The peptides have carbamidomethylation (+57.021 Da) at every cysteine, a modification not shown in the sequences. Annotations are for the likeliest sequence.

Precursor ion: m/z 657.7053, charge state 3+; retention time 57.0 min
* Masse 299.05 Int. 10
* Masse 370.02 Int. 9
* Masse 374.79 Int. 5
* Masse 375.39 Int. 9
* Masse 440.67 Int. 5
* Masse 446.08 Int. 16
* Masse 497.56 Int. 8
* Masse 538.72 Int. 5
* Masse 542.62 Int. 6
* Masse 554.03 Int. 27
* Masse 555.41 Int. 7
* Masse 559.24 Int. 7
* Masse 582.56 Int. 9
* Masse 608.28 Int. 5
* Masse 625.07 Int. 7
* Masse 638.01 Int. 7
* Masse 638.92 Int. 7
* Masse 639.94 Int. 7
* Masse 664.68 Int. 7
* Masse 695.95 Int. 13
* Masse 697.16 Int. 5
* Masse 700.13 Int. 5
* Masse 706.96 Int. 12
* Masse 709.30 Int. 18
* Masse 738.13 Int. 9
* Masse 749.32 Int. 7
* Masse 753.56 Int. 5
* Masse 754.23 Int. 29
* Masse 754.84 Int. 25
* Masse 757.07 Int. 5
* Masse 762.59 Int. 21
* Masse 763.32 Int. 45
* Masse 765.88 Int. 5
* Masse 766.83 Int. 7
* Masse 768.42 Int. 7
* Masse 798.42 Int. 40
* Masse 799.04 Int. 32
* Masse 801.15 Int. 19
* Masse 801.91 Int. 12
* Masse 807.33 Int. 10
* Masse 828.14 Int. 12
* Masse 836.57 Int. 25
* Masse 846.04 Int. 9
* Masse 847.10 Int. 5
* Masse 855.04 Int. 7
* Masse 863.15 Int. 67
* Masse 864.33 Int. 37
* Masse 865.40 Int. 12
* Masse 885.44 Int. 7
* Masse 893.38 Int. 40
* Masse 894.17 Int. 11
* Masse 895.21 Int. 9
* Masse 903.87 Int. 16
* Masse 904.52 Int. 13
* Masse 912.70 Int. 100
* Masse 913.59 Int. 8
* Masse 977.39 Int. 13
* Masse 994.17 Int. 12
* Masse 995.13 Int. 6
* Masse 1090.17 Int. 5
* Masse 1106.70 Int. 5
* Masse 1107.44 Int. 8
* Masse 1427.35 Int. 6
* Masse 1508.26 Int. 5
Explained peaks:
| m/z | ion |
|---|---|
| 446.08 | y4 |
| 559.24 | y5 |
| 807.33 | y7 |
| 977.39 | y9 |
| 538.72 | y10(2+) |
| 638.01 | y12(2+) |
| 709.30 | y14(2+) |
| 765.88 | y15(2+) |
| 801.15 | y16(2+) |
| 836.57 | y17(2+) |
| 893.38 | y18(2+) |
| 299.05 | b3 |
| 370.02 | b4 |
| 625.07 | b7 |
| 695.95 | b8 |
| 994.17 | b11 |
| 497.56 | b11(2+) |
| 1107.44 | b12 |
| 582.56 | b13(2+) |
| 706.96 | b15(2+) |
| 763.32 | b16(2+) |
| 799.04 | b17(2+) |
| 863.15 | b18(2+) |
| 912.70 | b19(2+) |
| 664.68 | y13-18(2+) |
| 700.13 | y14-18(2+) |
| 608.28 | b7-17 |
| 749.32 | b9-18 |
| 754.23 | b16-18(2+) |
| 903.87 | b19-18(2+) |
| 554.03 | b6 or b12(2+) |
| 995.13 | b11 M+1 |
Interpretation: NALAALAAAQVLGM(ox)TIAEVK
Estimated probability: 99%
Formula: C86H151N23O27S
Precursor error: +3.6 ppm
Backbone bonds with an ion: 16 of 19
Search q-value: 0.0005
Protein's organism: Trichococcus patagoniensis
Observed mass: 1970.094 Da

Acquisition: Organism: Trichococcus patagoniensis. Conditions of this sample: strain: DSM 18806T; material: cells; treatment: growth at 30 °C; extract: French press lysate, in-gel tryptic digest; fraction: gel slice b. Peptides were generated by digestion with trypsin. The peptide ions were fragmented by CID; the mass spectrometer was LTQ Orbitrap. Expect fragment mass errors of up to 0.5 m/z.